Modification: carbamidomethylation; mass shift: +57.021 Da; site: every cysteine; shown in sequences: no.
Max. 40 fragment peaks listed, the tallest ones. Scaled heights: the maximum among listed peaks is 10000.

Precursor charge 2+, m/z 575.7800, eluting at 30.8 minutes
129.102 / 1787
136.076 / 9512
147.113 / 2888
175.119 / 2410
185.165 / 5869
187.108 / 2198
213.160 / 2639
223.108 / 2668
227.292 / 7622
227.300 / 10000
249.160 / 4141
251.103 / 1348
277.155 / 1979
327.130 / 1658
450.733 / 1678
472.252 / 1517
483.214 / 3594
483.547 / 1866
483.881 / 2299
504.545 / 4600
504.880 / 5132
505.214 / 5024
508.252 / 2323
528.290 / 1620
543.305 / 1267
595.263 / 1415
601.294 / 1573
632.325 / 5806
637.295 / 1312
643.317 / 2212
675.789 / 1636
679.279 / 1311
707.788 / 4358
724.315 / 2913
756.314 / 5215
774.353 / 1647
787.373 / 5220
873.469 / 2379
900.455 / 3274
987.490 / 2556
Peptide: YSLWEHSTK
P(correct): 99%
Modified residues: none
Elemental formula: C53H75N13O16
Mass error: -0.0 ppm
Matched intensity: 26%
Bonds covered: 6 of 8
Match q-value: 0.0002
From protein: Apolipoprotein B-100 (APOB, P04114)
Neutral mass: 1149.545 Da
Cleavage: one end was not made by the enzyme
Peak assignments:
129.102 / 1787 (y(1)-H2O)
136.076 / 9512 (imm(Y))
147.113 / 2888 (y(1))
175.119 / 2410 (?)
185.165 / 5869 (?)
187.108 / 2198 (?)
213.160 / 2639 (?)
223.108 / 2668 (a(2))
227.292 / 7622 (?)
227.300 / 10000 (?)
249.160 / 4141 (?)
251.103 / 1348 (b(2))
277.155 / 1979 (?)
327.130 / 1658 (?)
450.733 / 1678 (y(7)^2+)
472.252 / 1517 (y(4))
483.214 / 3594 (?)
483.547 / 1866 (?)
483.881 / 2299 (?)
504.545 / 4600 (?)
504.880 / 5132 (?)
505.214 / 5024 (?)
508.252 / 2323 (?)
528.290 / 1620 (?)
543.305 / 1267 (?)
595.263 / 1415 (?)
601.294 / 1573 (y(5))
632.325 / 5806 (?)
637.295 / 1312 (?)
643.317 / 2212 (?)
675.789 / 1636 (?)
679.279 / 1311 (?)
707.788 / 4358 (?)
724.315 / 2913 (?)
756.314 / 5215 (?)
774.353 / 1647 (?)
787.373 / 5220 (y(6))
873.469 / 2379 (?)
900.455 / 3274 (y(7))
987.490 / 2556 (y(8))

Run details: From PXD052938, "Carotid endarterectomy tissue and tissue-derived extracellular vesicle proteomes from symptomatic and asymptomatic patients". Sample source (organism): Homo sapiens. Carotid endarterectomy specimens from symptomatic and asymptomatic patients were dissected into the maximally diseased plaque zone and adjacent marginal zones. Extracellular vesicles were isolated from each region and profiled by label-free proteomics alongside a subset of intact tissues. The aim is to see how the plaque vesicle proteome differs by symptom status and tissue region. Proteins were proteolysed with trypsin. The instrument in this experiment was Orbitrap Exploris 480; ions were fragmented by HCD.